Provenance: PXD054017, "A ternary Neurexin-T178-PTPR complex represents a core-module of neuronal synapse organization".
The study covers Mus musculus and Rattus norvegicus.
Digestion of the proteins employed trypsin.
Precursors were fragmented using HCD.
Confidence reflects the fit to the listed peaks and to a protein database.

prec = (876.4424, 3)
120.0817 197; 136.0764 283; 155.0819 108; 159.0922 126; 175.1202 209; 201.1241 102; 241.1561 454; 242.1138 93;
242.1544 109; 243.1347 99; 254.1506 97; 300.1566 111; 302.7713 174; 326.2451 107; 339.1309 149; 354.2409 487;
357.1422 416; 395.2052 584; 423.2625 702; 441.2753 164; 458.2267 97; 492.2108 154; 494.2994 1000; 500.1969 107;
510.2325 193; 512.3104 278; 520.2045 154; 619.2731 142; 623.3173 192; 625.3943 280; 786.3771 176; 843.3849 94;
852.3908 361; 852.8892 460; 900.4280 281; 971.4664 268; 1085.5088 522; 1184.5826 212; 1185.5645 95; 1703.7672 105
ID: (fo)-VLLSAIEGIPGSDYVNANYIDGYR
Certainty: 90%
Modifications: formylation on the N-terminus | Molecular formula: C118H179N29O39 | Error: +5.3 ppm | Intensity explained: 89% | Cleavages seen: 15 of 23 | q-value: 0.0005
Explained peaks:
120.0817 197 <?>; 136.0764 283 <imm Y>; 155.0819 108 <internal PG>; 159.0922 126 <?>; 175.1202 209 <y1>; 201.1241 102 <internal LS>; 241.1561 454 <b2>; 242.1138 93 <internal PGS>;
242.1544 109 <?>; 243.1347 99 <internal IE>; 254.1506 97 <?>; 300.1566 111 <internal IEG>; 302.7713 174 <?>; 326.2451 107 <a3>; 339.1309 149 <?>; 354.2409 487 <b3>;
357.1422 416 <internal PGSD>; 395.2052 584 <y3>; 423.2625 702 <b4-H2O>; 441.2753 164 <b4>; 458.2267 97 <?>; 492.2108 154 <internal DYVN>; 494.2994 1000 <b5-H2O>; 500.1969 107 <?>;
510.2325 193 <y4>; 512.3104 278 <b5>; 520.2045 154 <internal PGSDY>; 619.2731 142 <internal PGSDYV>; 623.3173 192 <y5>; 625.3943 280 <b6>; 786.3771 176 <y6>; 843.3849 94 <y15-H2O²⁺>;
852.3908 361 <y15²⁺>; 852.8892 460 <y15²⁺+i>; 900.4280 281 <y7>; 971.4664 268 <y8>; 1085.5088 522 <y9>; 1184.5826 212 <y10>; 1185.5645 95 <y22-NH3²⁺>; 1703.7672 105 <y15>